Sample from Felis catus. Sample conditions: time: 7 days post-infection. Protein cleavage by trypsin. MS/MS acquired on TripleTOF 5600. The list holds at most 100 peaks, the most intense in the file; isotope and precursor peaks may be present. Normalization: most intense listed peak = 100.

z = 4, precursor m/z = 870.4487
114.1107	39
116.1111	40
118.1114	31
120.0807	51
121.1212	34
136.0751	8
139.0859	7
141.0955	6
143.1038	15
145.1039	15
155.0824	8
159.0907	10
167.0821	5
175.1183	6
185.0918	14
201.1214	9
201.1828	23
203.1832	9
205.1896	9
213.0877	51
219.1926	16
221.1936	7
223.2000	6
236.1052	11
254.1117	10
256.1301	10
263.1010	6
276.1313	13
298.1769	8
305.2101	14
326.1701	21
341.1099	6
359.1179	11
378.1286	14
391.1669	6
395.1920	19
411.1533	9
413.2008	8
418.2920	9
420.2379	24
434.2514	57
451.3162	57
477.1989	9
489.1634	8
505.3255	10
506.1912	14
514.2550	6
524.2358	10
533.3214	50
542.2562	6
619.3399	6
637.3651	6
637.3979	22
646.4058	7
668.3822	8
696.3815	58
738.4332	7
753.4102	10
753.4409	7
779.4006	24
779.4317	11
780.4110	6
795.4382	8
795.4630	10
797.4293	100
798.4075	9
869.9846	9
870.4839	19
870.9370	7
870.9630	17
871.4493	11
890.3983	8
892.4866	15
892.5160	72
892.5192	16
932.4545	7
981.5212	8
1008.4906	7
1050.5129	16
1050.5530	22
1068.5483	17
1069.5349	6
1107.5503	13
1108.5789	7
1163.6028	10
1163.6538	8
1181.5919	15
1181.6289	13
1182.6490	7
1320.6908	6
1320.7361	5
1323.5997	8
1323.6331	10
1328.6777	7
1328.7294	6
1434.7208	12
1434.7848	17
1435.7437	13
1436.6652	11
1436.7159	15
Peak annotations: 114.11 is tag reporter, 116.11 is tag reporter, 118.11 is tag reporter, 121.12 is tag reporter, 136.08 is Imm-Y, 159.09 is Imm-W, 256.13 is int PGT, 305.21 is whole tag, 326.17 is int IPD, 359.12 is int QDD, 378.13 is int DDF, 413.20 is int PDIS, 434.25 is b1, 451.32 is y1, 477.20 is int DDFV, 505.33 is a2, 533.32 is b2, 637.40 is y2, 668.38 is a3, 696.38 is b3, 738.43 is y3, 779.43 is b4-H2O, 795.46 is y4, 797.43 is b4, 892.52 is y5, 981.52 is b6, 1050.55 is b7-H2O, 1068.55 is b7, 1108.58 is y7, 1163.60 is b8-H2O, 1181.63 is b8, 1328.73 is b9
Suggested sequence: [iTRAQ8plex]-EVYTPSSLFQDDFVIPDISEPGTWK[iTRAQ8plex]
Match confidence: 99%
Modified residues: an iTRAQ 8-plex tag on the N-terminus and an iTRAQ 8-plex tag on K25 | Calculated monoisotopic mass: 3477.7805 Da | Bond coverage: 14 of 24 | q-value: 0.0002 | Protein: C4a anaphylatoxin (A0ABI7YU38) | Protein positions: 295-319 | Species: Felis catus | Precursor neutral mass: 3477.766 Da | Residues the ladder does not order: P5-S6, Q10-I18, S19-E20